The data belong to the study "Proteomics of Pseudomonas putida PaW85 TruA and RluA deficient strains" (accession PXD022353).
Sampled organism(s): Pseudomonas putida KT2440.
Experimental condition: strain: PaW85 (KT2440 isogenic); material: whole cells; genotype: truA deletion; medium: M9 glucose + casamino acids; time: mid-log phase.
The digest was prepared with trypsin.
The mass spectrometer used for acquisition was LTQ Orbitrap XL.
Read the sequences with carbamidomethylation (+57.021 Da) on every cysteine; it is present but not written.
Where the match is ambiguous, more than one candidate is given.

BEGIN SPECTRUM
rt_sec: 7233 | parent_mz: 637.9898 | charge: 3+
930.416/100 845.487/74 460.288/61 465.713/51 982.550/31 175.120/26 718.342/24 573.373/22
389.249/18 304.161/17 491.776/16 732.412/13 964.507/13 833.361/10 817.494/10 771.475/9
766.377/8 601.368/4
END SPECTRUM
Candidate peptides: {"YRLEGILHPDGEVEER": "good"}
Theoretical neutral mass: 1910.9486 Da
Precursor error: -0.6 ppm
Explained intensity: 73%
Cleavages seen: 7 of 15
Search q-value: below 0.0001
From protein: OLD protein-like TOPRIM domain-containing protein (PP_3680, Q88GP0)
Position in protein: 141-156
Taxon: Pseudomonas putida
Precursor neutral mass: 1910.948 Da
Identified fragments:
175.120 y1
304.161 y2
465.713 y8++
491.776 b8++
718.342 y6
732.412 b6
817.494 a7
833.361 y7
845.487 b7
930.416 y8
982.550 b8